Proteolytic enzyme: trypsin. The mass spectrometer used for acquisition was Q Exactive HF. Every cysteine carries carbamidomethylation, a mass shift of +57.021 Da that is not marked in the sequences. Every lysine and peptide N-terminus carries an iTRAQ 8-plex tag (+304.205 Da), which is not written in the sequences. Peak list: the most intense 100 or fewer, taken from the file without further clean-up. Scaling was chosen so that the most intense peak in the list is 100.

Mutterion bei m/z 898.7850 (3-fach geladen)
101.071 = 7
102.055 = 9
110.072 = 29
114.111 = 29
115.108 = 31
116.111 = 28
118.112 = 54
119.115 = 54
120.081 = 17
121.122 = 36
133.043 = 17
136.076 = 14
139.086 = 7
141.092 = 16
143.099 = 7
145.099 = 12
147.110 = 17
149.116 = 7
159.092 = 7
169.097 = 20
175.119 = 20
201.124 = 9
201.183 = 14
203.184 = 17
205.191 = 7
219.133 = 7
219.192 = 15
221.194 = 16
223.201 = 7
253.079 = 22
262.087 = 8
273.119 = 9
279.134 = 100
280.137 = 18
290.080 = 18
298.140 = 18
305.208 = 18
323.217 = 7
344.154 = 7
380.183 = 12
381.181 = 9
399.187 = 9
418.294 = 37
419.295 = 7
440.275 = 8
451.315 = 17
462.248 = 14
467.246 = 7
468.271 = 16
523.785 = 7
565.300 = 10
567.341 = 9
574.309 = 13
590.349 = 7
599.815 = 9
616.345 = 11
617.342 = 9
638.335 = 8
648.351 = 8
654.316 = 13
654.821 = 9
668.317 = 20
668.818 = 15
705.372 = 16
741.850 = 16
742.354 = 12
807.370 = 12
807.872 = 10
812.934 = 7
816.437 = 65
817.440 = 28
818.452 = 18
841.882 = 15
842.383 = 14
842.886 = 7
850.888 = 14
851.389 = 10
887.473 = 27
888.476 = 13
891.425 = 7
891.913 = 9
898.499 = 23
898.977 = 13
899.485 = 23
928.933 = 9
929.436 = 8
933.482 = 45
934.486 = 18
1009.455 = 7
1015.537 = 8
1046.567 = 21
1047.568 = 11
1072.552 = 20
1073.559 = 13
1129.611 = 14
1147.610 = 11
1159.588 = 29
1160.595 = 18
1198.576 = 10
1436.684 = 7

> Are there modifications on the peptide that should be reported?
Negative.

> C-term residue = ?
R = arginine.

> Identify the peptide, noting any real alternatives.
- IGDDIDLTCEVSGQAPASVTWR	99%

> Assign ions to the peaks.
[(101.071, "imm(Q)"), (102.055, "imm(E)"), (114.111, "reporter ion"), (115.108, "reporter ion"), (116.111, "reporter ion"), (118.112, "reporter ion"), (119.115, "reporter ion"), (121.122, "reporter ion"), (133.043, "imm(C(cam))"), (159.092, "imm(W)"), (175.119, "y1"), (273.119, "int SGQ"), (344.154, "int SGQA"), (418.294, "b1"), (419.295, "b1 isotope"), (462.248, "y3"), (590.349, "b3"), (648.351, "y5"), (705.372, "b4"), (816.437, "y7"), (817.440, "y7 isotope"), (887.473, "y8"), (888.476, "y8 isotope"), (933.482, "b6"), (934.486, "b6 isotope"), (1015.537, "y9"), (1046.567, "b7"), (1047.568, "b7 isotope"), (1072.552, "y10"), (1073.559, "y10 isotope"), (1129.611, "b8-H2O"), (1147.610, "b8"), (1159.588, "y11"), (1160.595, "y11 isotope"), (1436.684, "b10")]

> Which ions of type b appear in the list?
b1, b3, b4, b6, b7, b8 and b10.